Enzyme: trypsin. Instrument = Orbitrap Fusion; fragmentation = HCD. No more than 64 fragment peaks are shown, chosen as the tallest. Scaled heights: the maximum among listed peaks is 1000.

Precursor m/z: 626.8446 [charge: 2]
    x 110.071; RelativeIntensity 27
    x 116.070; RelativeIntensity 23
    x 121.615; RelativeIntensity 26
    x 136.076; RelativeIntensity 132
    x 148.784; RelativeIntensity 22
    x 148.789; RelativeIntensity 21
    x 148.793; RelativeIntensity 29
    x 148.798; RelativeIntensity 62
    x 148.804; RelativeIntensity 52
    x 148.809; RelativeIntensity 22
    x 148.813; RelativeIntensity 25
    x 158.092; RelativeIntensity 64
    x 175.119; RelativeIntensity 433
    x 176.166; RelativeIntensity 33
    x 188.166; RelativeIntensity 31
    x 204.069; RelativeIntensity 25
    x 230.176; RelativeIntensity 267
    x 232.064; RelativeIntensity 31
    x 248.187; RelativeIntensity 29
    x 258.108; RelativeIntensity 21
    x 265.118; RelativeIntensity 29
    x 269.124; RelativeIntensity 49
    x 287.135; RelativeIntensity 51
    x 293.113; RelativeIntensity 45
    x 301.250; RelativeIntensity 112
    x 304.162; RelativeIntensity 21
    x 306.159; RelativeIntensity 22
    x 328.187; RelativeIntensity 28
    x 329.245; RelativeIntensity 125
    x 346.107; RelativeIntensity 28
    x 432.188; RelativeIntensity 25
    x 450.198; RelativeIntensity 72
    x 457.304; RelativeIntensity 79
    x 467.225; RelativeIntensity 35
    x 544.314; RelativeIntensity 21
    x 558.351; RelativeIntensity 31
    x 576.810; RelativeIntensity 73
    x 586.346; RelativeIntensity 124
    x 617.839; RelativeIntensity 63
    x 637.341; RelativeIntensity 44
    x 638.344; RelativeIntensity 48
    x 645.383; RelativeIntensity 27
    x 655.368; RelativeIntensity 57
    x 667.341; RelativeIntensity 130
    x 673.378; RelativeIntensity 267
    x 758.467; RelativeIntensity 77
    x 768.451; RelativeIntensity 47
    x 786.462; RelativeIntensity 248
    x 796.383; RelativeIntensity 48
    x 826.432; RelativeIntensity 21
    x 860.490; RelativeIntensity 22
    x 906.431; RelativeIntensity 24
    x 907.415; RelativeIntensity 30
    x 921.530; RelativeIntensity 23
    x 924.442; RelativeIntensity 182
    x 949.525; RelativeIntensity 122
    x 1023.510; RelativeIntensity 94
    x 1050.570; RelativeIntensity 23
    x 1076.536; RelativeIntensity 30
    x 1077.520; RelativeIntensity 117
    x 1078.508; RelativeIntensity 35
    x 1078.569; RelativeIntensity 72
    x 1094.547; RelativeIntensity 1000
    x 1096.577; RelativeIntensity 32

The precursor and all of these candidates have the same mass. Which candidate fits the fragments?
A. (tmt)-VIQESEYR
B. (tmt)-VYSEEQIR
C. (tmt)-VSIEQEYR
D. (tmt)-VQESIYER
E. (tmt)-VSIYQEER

D

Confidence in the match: 0.99
Annotated peaks: immonium Y 136.076 | y1-NH3+ 158.092 | y1+ 175.119 | QE internal 258.108 | YE-CO internal 265.118 | y2-NH3+ 287.135 | YE internal 293.113 | a1+ 301.250 | y2+ 304.162 | b1+ 329.245 | y3-NH3+ 450.198 | b2+ 457.304 | y3+ 467.225 | a3+ 558.351 | b3+ 586.346 | precursor-H2O++ 617.839 | a4+ 645.383 | b4-H2O+ 655.368 | y5+ 667.341 | b4+ 673.378 | a5+ 758.467 | b5-H2O+ 768.451 | b5+ 786.462 | y6+ 796.383 | y7-H2O+ 906.431 | y7-NH3+ 907.415 | a6+ 921.530 | y7+ 924.442 | b6+ 949.525 | a7+ 1050.570 | b7+ 1078.569